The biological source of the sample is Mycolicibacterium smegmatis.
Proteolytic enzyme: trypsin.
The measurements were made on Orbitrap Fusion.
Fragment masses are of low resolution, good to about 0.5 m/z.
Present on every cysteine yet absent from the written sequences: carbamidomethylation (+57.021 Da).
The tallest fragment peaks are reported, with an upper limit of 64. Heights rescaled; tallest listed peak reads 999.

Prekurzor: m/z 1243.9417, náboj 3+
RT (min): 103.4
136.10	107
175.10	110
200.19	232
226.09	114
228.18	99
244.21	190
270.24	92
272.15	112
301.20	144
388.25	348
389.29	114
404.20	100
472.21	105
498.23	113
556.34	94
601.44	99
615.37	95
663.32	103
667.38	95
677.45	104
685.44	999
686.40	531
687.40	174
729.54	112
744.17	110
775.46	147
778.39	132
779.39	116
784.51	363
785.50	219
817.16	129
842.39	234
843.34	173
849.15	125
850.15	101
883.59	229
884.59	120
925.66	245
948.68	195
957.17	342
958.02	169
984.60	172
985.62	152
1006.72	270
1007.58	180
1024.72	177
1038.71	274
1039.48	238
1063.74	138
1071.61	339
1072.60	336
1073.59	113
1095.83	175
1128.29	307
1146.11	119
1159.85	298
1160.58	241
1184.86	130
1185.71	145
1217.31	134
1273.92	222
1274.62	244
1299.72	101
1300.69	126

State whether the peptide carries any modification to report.
The answer is yes: oxidation on M4.

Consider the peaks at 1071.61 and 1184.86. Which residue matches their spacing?
That is a gap of 113.25, so it matches leucine or isoleucine (L/I) (residue mass 113.08).

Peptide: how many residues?
Length: 33 residues.

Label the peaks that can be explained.
Y immonium (136.10) | b(2) (200.19) | y(2) (244.21) | y(3) (301.20) | y(4) (388.25) | y(4) 13C (389.29) | b(4) (404.20) | y(7)-H2O (667.38) | b(11)^2 (677.45) | y(7) (685.44) | y(7) 13C (686.40) | b(13)^2 (775.46) | y(8) (784.51) | y(8) 13C (785.50) | b(7) (842.39) | b(14)^2 (849.15) | y(9) (883.59) | y(9) 13C (884.59) | b(16)^2 (957.17) | y(10) (984.60) | b(17)^2 (1038.71) | y(11) (1071.61) | b(19)^2 (1159.85) | y(12) (1184.86) | b(21)^2 (1273.92) | y(13) (1299.72)

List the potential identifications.
AQGM[Oxidation]WHDPEREPVFSEYLELDLSTVVPSISGPK, very high

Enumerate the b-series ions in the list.
b2, b4, b7, b11, b13, b14, b16, b17, b19 and b21.

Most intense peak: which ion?
That peak, m/z 685.44, is y(7): the last 7 residues (PSISGPK), charge 1+.

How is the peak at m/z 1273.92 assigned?
The peak at m/z 1273.92 is the ion b(21)^2, which here means the first 21 residues (AQGMWHDPEREPVFSEYLELD), charge 2+.

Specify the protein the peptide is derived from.
Aconitate hydratase A (acnA, A0QX20), residues 345 to 377.